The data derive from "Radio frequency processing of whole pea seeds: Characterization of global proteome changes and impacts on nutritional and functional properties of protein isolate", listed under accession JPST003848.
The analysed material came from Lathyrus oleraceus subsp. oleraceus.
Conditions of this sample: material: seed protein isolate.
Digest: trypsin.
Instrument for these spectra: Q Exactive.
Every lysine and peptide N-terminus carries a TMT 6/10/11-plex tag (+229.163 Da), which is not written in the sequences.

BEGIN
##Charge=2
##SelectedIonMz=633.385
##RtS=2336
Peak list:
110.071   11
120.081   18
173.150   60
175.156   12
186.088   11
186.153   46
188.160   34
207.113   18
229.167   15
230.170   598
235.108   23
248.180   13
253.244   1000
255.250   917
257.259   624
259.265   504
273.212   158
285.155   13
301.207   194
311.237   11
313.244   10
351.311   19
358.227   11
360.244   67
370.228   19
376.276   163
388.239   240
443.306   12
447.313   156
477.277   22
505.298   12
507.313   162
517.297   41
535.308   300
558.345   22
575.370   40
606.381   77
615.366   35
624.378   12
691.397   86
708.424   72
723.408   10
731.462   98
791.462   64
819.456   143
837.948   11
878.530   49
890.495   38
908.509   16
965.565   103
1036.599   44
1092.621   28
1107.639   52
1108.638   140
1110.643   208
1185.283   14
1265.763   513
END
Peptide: ASFVGQAK
Reliability: 99%
PTMs: only the fixed ones
Monoisotopic mass: 1264.7545 Da
Explained intensity: 45%
Cleavages seen: 6 of 7
From protein: Uncharacterized protein (KIW84_022046, A0A9D4YAQ4)
Precursor neutral mass: 1264.755 Da
Order taken from the database: V4-G5
Peak identities:
| m/z | ion |
|---|---|
| 120.081 | immonium F |
| 230.170 | tag ion |
| 273.212 | a1 |
| 285.155 | internal-VGQ |
| 301.207 | b1 |
| 360.244 | a2 |
| 370.228 | b2-H2O |
| 376.276 | y1 |
| 388.239 | b2 |
| 447.313 | y2 |
| 507.313 | a3 |
| 517.297 | b3-H2O |
| 535.308 | b3 |
| 558.345 | y3-NH3 |
| 575.370 | y3 |
| 615.366 | y4-NH3 |
| 624.378 | precursor-H2O 2+ |
| 691.397 | b5 |
| 731.462 | y5 |
| 791.462 | a6 |
| 819.456 | b6 |
| 878.530 | y6 |
| 890.495 | b7 |
| 965.565 | y7 |
| 1265.763 | precursor |